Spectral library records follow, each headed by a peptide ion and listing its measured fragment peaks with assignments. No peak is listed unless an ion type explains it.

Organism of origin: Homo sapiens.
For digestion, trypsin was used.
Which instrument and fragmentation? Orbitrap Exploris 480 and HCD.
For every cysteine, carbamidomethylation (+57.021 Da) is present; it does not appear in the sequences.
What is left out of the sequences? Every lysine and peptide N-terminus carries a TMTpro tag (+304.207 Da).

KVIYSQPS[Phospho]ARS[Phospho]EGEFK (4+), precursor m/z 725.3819
136.076 157 imm(Y)
305.214 301 tag ion
369.262 366 b1^2
418.796 507 b2^2
451.320 631 y1
475.338 547 b3^2
556.869 311 b4^2
598.388 373 y2
600.387 316 b5^2
664.415 516 b6^2
700.886 747 p-98^4
701.137 999 p-98^4 iso1
784.456 314 y4
913.491 158 y5
982.514 161 y6-98
Est. probability: 0.98